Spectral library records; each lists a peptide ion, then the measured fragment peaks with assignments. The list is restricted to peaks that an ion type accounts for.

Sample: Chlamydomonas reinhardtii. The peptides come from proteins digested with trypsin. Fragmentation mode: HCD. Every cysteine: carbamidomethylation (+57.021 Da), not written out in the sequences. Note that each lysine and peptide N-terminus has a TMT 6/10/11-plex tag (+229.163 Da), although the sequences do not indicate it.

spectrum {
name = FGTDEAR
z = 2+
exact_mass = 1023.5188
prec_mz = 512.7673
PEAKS
'650.333','100' <b4+>
'246.156','93' <y2+>
'175.119','63' <y1+>
'375.198','49' <y3+>
'779.376','47' <b5+>
'230.170','46' <cleaved tag>
'158.092','28' <y1-NH3+>
'751.381','19' <a5+>
'648.293','16' <y6+>
'229.129','14' <y2-NH3+>
'377.238','12' <b1+>
'535.308','11' <b3+>
'349.243','10' <a1+>
'112.087','10' <imm. R-NH3>
'434.259','9' <b2+>
'507.312','6' <a3+>
'357.187','6' <y3-H2O+>
'245.076','5' <internal DE>
'850.410','4' <b6+>
'517.295','4' <b3-H2O+>
'822.423','4' <a6+>
'473.200','3' <y4-NH3+>
'157.108','3' <y1-H2O+>
'503.759','3' <precursor-H2O++>
'631.267','3' <y6-NH3+>
'490.225','3' <y4+>
}
Probability correct: 99%

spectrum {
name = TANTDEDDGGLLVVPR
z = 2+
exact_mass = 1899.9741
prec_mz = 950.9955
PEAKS
'810.516','100' <y8+>
'925.542','42' <y9+>
'230.169','41' <cleaved tag>
'1205.506','39' <b10+>
'272.170','37' <y2+>
'732.369','32' <b5+>
'1169.611','29' <y11+>
'331.216','29' <b1+>
'1091.464','28' <b8+>
'1318.589','26' <b11+>
'255.144','25' <y2-NH3+>
'976.438','21' <b7+>
'516.296','19' <b3+>
'402.253','17' <b2+>
'1431.672','16' <b12+>
'941.985','15' <precursor-H2O++>
'175.118','15' <y1+>
'1570.762','14' <y15+>
'303.221','12' <a1+>
'371.238','12' <y3+>
'1385.683','11' <y13+>
'1499.723','11' <y14+>
'1040.569','11' <y10+>
'1530.739','10' <b13+>
'861.412','10' <b6+>
'1284.637','9' <y12+>
'617.343','8' <b4+>
'374.258','7' <a2+>
'1290.595','7' <a11+>
'583.390','6' <y5+>
'470.307','6' <y4+>
'488.300','5' <a3+>
}
Probability correct: 99%